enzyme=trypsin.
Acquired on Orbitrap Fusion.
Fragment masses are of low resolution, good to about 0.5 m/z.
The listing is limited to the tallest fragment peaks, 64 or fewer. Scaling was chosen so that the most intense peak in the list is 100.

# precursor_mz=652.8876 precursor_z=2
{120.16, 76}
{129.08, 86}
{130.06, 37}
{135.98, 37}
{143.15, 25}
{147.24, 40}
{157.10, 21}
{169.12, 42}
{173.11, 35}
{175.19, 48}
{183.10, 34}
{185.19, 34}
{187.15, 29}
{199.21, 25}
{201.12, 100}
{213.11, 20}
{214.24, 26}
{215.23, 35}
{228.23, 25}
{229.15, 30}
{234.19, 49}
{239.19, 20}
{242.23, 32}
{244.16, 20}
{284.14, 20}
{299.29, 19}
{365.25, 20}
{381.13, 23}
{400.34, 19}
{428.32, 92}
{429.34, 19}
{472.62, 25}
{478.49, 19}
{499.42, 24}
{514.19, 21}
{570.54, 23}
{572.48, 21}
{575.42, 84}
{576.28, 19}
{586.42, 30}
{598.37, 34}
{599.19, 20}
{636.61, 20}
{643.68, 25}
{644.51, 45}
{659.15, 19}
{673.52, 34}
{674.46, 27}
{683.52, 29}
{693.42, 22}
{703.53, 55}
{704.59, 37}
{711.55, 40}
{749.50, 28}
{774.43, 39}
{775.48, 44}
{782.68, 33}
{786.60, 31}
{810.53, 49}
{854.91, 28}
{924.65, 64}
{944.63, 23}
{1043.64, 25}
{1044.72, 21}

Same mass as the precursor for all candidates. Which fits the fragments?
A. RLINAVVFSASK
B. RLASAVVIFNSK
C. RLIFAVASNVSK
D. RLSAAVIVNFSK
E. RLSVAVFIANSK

Which one? D, RLSAAVIVNFSK. Matched b and y ions: 2 for A, 7 for B, 5 for C, 10 for D and 2 for E.

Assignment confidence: very high
Peak assignments: 147.24 = y(1) +K, 234.19 = y(2) +S, 381.13 = y(3) +F, 428.32 = b(4), 499.42 = b(5) +A, 598.37 = b(6) +V, 711.55 = b(7) +I, 810.53 = b(8) +V, 924.65 = b(9) +N, 693.42 = b(7)-H2O, 242.23 = a(2), 400.34 = a(4), 683.52 = a(7), 1043.64 = a(10), 129.08 = a(1) or y(1)-H2O, 120.16 = Imm-F, 429.34 = b(4) isotope